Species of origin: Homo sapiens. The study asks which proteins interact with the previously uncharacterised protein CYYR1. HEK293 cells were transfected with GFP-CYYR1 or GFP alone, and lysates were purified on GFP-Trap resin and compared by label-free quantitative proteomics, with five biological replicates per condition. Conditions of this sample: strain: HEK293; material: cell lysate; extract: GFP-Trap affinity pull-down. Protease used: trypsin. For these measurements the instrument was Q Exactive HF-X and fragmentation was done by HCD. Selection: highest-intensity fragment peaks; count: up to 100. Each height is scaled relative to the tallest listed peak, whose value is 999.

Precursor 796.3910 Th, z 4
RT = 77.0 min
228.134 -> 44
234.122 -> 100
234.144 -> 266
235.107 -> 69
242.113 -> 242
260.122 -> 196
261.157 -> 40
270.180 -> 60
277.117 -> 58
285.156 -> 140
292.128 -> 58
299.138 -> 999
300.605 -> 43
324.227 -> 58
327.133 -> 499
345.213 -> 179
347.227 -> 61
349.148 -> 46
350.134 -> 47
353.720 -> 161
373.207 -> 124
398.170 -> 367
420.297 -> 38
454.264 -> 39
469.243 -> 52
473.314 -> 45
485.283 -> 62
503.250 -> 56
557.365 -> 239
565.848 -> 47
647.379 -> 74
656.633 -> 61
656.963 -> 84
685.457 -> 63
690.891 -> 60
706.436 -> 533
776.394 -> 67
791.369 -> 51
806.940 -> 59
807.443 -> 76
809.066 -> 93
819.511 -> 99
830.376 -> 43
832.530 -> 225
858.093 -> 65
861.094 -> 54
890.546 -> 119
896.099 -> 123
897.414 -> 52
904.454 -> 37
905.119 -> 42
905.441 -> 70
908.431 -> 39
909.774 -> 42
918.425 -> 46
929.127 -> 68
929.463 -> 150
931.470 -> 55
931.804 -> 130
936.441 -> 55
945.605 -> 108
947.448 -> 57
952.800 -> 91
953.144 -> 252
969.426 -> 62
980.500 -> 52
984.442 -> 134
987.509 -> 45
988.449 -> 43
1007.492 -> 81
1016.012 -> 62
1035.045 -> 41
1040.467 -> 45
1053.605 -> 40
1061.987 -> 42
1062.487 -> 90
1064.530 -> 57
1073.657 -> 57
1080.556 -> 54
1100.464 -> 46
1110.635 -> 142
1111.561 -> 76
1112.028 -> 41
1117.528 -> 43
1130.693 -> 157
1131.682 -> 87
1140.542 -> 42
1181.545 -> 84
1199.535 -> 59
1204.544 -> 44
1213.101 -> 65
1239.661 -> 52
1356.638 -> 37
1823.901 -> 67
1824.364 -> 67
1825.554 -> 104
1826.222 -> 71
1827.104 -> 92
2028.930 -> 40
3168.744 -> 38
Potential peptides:
1. YYAVNFPM(ox)RDGIDDESYGQIFKPIISK (99%)
Modified residues: oxidation on M8; Molecular formula: C146H216N34O44S; Monoisotopic mass: 3181.5430 Da; Precursor error: -2.6 ppm; Share of listed intensity explained: 45%; Bonds covered: 16 of 26; Source protein: Histone deacetylase 2 (HDAC2, Q92769); Location: 222-248; Neutral mass: 3181.535 Da
Peak assignments: y2 (234.144), internal YA (235.107), internal IF (261.157), y5-H2O++ (270.180), internal AVN (285.156), a2 (299.138), internal PII (324.227), b2 (327.133), y3 (347.227), internal YGQ (349.148), b3 (398.170), y8++ (473.314), y5 (557.365), y10++ (565.848), y11++ (647.379), y6 (685.457), y12++ (690.891), y21+++ (809.066), y7 (832.530), y22+++ (858.093), y23+++ (896.099), b23+++ (908.431), y24+++ (929.127), y24+++ iso1 (929.463), y8 (945.605), y25+++ (952.800), b8-H2O (984.442), y9 (1073.657), y10 (1130.693), b9-H2O (1140.542), y21++ (1213.101)
Likely also present: TTGIVMDSGDGVTHTVPIYEGYALPHAILR [z=4] - b3 (260.122), b4 (373.207), y6 (706.436), y7 (819.511), y10 (1110.635)